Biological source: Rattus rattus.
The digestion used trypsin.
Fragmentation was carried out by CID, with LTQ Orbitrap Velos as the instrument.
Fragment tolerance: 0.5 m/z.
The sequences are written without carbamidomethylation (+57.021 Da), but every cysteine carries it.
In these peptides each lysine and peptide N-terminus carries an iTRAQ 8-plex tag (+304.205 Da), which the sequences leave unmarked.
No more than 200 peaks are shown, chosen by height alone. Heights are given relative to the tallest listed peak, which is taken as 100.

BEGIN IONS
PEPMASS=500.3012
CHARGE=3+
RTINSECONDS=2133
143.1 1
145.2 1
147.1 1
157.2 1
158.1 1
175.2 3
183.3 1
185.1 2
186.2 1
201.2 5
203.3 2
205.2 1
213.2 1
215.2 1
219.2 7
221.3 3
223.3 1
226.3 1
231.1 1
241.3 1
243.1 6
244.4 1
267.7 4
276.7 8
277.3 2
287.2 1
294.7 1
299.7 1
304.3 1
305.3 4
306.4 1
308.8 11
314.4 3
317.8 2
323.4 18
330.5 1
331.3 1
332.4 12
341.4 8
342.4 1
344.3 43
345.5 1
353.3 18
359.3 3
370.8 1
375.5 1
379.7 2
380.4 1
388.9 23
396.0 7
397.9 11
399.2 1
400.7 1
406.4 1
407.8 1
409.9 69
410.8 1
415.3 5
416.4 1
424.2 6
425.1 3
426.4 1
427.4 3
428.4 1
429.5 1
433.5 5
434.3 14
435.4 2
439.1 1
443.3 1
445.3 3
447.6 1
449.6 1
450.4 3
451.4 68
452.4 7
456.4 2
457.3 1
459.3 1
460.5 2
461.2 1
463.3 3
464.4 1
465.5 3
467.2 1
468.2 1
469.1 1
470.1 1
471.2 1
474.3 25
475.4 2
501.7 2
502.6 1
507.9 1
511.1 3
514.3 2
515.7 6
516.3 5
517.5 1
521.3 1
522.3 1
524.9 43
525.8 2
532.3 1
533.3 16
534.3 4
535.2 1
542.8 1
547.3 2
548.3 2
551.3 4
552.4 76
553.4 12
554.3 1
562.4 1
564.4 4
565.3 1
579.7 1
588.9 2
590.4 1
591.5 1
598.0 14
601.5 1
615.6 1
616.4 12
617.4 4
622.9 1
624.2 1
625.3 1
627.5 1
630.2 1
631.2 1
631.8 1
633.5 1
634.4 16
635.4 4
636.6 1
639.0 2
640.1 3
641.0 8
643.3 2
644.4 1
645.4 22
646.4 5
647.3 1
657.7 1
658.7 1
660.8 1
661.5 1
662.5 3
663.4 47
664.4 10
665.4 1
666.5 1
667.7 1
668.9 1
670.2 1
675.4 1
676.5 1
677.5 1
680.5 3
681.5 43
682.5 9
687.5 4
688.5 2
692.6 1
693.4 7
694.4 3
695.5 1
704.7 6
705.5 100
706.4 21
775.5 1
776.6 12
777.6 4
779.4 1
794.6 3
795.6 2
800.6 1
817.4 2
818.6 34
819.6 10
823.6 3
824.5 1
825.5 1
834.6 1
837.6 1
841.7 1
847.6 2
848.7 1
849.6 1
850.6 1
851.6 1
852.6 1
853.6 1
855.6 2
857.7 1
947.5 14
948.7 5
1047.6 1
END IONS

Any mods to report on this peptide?
No reportable modification.

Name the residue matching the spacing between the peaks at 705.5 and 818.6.
A difference of 113.1 is observed; it matches leucine or isoleucine (L/I), residue mass 113.1.

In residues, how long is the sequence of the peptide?
A total of 8 residues.

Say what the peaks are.
y1 +K at 451.4, y2 +T at 552.4, y2++ at 276.7, y3 +E at 681.5, y4 +I at 794.6, y4++ at 397.9, b1 +E at 434.3, b3 +VT at 634.4, b4 +A at 705.5, b4++ at 353.3, b5 +I at 818.6, b5++ at 409.9, b6 +E at 947.5, b6++ at 474.3, b7++ +T at 524.9, y3-H2O at 663.4, y4-H2O++ at 388.9, y5-H2O at 847.6, b3-H2O at 616.4, b4-H2O at 687.5, b4-H2O++ at 344.3, b2 or y7++ at 533.3, b1 13C at 435.4, y1 13C at 452.4, y2 13C at 553.4, b3-H2O 13C at 617.4, b3 13C at 635.4, y3 13C at 682.5, b4-H2O 13C at 688.5, b4 13C at 706.4, y4 13C at 795.6, b5 13C at 819.6, y5-H2O 13C at 848.7, b6 13C at 948.7

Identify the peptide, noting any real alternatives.
EVTAIETK
Posterior probability: 99%

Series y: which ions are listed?
y1, y2, y3 and y4.